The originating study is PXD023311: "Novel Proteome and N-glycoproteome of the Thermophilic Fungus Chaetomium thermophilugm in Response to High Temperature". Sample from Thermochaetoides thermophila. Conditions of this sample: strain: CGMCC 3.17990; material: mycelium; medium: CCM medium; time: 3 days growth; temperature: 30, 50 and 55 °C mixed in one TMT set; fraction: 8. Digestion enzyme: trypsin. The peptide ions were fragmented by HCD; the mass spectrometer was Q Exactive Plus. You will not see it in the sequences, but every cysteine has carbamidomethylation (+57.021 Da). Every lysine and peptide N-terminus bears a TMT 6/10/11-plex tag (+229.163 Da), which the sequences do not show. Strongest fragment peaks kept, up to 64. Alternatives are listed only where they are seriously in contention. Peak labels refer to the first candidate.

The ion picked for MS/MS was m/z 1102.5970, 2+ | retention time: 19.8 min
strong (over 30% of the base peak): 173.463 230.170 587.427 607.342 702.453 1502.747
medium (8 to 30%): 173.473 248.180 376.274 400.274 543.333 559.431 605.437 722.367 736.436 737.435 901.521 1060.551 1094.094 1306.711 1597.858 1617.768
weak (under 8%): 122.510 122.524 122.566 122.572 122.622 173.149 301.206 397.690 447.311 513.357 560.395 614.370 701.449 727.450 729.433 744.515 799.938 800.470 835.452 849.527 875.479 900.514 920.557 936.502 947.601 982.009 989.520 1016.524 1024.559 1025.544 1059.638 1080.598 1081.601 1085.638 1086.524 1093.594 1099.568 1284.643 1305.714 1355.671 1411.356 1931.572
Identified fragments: 376.274 y1 +K, 447.311 y2 +A, 607.342 y3 +C, 722.367 y4 +D, 835.452 y5 +I, 936.502 y6 +T, 1099.568 y7 +Y, 1284.643 y9 +GQ, 1355.671 y10 +A, 1502.747 y11 +F, 1617.768 y12 +N[+0.9840], 587.427 b1 +K, 702.453 b2 +N[+0.9840], 849.527 b3 +F, 920.557 b4 +A, 1597.858 b10, 559.431 a1, 1093.594 parent-18^2, 1094.094 parent-17^2, 230.170 whole tag
Call: KN[+0.9840]FAGQYTIDCAK
Conf.: 99%
PTMs: deamidation on N2
Formula: C90[13C]12H161N20[15N]3O28S
Calculated monoisotopic mass: 2203.1916 Da
Mass error: -5.5 ppm
Explained intensity: 54%
Cleavages seen: 11 of 12
Taxon: Chaetomium thermophilum
Measured neutral mass: 2203.179 Da